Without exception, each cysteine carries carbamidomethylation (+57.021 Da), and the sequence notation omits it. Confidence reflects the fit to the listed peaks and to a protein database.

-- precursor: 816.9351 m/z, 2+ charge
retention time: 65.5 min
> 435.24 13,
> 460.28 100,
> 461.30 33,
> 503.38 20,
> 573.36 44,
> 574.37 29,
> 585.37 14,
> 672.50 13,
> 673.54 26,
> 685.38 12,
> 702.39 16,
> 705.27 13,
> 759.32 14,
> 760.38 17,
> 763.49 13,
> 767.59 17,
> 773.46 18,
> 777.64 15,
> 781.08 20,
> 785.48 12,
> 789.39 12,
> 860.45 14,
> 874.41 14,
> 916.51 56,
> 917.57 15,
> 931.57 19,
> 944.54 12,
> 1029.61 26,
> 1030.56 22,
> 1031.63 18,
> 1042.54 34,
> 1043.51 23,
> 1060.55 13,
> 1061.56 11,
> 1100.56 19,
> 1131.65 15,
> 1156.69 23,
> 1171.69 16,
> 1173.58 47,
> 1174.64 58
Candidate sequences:
1. DICTLVATSVLPTSR | 99%
Modifications: only the fixed ones
Formula: C69H121N19O24S
Monoisotopic mass: 1631.8553 Da
Precursor error: +0.2 ppm
Intensity explained: 45%
Cleavages seen: 6 of 14
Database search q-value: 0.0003
Protein match: Pantothenate kinase subunit (TCDM_08600, V5D802)
Stretches of unproven order: D1-V6, P12-R15
Matched peaks: 460.28 is y4 | 461.30 is y4 isotope | 573.36 is y5 | 585.37 is b5-H2O | 672.50 is y6 | 702.39 is b6 | 759.32 is y7 or y14^2+ | 773.46 is b7 | 860.45 is y8 | 874.41 is b8 | 931.57 is y9 | 1042.54 is b10-H2O | 1043.51 is b10-H2O isotope | 1060.55 is b10 | 1173.58 is b11

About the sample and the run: Taxonomy: Trypanosoma cruzi Dm28c. Sample conditions: strain: Dm28c; genotype: wild type. Protease for the digest: trypsin. Instrument for these spectra: LTQ Orbitrap XL ETD. Fragments were measured at unit resolution, so match them within 0.5 m/z.